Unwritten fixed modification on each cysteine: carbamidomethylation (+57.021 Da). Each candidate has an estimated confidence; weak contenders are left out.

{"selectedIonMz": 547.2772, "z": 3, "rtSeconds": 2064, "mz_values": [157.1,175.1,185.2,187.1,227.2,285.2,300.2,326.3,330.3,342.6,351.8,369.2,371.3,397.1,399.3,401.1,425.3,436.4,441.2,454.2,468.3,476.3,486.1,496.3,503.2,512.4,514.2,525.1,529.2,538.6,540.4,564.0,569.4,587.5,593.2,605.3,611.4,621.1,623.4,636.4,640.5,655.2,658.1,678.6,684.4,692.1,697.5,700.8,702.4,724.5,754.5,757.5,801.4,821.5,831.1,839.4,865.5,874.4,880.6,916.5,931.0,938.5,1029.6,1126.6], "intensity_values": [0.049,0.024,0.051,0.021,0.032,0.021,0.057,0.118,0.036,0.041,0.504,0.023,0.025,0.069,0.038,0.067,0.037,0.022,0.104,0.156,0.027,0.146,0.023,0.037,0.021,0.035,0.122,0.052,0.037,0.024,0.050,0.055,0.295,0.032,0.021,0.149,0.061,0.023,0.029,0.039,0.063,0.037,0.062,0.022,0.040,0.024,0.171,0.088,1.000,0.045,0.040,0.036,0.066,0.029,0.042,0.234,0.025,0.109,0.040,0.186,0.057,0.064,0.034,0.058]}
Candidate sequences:
1) ALDVDPLDVPETAER | 99%
Molecular formula: C70H114N18O27
Matched intensity: 55%
Bonds covered: 11 of 14
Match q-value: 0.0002
Assigned peaks:
175.1	y1
476.3	y4
605.3	y5
702.4	y6
351.8	y6++
801.4	y7
916.5	y8
1029.6	y9
1126.6	y10
564.0	y10++
185.2	b2
300.2	b3
399.3	b4
514.2	b5
611.4	b6
839.4	b8
938.5	b9
684.4	y6-H2O
496.3	b5-H2O

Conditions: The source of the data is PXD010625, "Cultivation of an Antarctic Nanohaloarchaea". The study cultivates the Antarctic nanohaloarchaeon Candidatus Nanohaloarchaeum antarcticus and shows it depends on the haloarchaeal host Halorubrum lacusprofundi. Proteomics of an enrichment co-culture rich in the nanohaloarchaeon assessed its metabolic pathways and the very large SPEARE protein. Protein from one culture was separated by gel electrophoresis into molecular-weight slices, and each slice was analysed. Sample details: run type: fraction series; organism: Candidatus Nanohaloarchaeum antarcticus with Halorubrum lacusprofundi (enrichment co-culture); material: cells (whole cell protein extract); extract: SDS-PAGE gel slice, in-gel trypsin digest; fraction: gel slice 95-175 kDa. The sample was digested using trypsin. The instrument was Orbitrap Fusion Lumos. Expect fragment mass errors of up to 0.5 m/z.